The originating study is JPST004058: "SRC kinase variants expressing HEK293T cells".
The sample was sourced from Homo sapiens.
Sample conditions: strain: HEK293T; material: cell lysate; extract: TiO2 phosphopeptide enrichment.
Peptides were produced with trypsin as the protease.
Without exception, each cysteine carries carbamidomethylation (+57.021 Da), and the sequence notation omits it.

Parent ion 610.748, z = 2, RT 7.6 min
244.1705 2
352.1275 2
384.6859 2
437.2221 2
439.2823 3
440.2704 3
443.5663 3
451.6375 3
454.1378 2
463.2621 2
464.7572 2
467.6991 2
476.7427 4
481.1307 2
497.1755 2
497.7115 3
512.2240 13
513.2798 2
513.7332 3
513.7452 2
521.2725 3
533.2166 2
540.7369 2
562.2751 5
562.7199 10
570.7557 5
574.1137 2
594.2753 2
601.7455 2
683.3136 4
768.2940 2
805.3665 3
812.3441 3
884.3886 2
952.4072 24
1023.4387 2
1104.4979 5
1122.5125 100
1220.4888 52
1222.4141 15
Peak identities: 440.2704 is y(3), 683.3136 is y(4), 812.3441 is y(5), 952.4072 is y(7)-H3PO4, 1023.4387 is y(8)-H3PO4, 512.2240 is y(8)-H3PO4^2, 601.7455 is parent-H2O^2, 1220.4888 is parent
Peptide: VAS(+79.97)AEY(+79.97)HRK
Estimated probability: 0.99
Mods: phosphorylation on S3 and phosphorylation on Y6; Formula: C46H75N15O20P2; Calculated mass: 1219.4788 Da; Matched intensity: 34%; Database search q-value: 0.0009; Species: Homo sapiens; Precursor neutral mass: 1219.481 Da; Order not shown by the fragments: V1-A4, H7-K9